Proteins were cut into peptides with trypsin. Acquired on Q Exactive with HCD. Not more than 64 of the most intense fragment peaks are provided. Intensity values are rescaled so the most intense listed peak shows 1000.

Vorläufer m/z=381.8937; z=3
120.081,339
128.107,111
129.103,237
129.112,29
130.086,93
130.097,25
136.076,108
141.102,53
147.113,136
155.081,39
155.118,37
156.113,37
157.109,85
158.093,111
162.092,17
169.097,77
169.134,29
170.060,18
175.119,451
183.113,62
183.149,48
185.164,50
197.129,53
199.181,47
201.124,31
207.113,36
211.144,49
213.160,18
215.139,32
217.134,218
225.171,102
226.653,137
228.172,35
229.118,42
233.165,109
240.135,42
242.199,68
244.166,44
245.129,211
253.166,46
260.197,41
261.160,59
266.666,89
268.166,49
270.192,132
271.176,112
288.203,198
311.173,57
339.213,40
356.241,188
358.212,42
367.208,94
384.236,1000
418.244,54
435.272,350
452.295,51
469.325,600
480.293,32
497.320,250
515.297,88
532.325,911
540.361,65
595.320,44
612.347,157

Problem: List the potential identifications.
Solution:
* RINIDPFLR [0.99]

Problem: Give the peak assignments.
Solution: imm. F = 120.081 | a1 = 129.112 | y1-H2O = 157.109 | y1-NH3 = 158.093 | y1 = 175.119 | ID-CO internal = 201.124 | PF-CO internal = 217.134 | ID internal = 229.118 | FL-CO internal = 233.165 | a2 = 242.199 | PF internal = 245.129 | b2-NH3 = 253.166 | FL internal = 261.160 | y4²⁺ = 266.666 | b2 = 270.192 | y2-NH3 = 271.176 | y2 = 288.203 | a3 = 356.241 | PFL internal = 358.212 | b3-NH3 = 367.208 | b3 = 384.236 | y3-NH3 = 418.244 | y3 = 435.272 | a4 = 469.325 | b4-NH3 = 480.293 | b4 = 497.320 | y4-NH3 = 515.297 | y4 = 532.325 | b5-NH3 = 595.320 | b5 = 612.347

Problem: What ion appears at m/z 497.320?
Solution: Peak at m/z 497.320, assigned b4: the first 4 residues (RINI), charge 1+.

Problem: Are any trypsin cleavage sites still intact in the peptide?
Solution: 1: after R1.

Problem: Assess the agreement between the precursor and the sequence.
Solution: The mass error is +2.8 ppm, as the calculated m/z is 381.8926.

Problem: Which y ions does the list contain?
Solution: y1, y2, y3 and y4.